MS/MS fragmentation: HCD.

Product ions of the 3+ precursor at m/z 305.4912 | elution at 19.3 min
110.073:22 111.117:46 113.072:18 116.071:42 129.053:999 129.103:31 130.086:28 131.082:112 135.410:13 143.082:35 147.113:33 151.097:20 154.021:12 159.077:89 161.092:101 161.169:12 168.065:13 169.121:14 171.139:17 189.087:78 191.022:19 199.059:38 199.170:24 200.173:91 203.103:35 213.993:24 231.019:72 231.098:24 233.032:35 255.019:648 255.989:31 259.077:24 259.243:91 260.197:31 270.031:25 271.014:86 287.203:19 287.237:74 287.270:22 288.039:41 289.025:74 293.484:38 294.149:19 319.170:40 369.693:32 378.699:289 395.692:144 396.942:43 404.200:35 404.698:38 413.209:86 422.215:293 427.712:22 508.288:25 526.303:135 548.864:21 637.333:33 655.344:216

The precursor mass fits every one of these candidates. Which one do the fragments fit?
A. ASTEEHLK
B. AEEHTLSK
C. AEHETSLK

A. For the b and y ions, the match counts are 7 for A, 2 for B and 3 for C.

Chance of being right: 99%
Annotation: 110.073 (H immonium), 129.103 (y1-H2O), 130.086 (y1-NH3), 131.082 (a2), 147.113 (y1), 159.077 (b2), 260.197 (y2), 319.170 (y5-H2O 2+), 369.693 (y6-H2O 2+), 378.699 (y6 2+), 413.209 (y7-H2O 2+), 422.215 (y7 2+), 508.288 (y4-H2O), 526.303 (y4), 637.333 (y5-H2O), 655.344 (y5)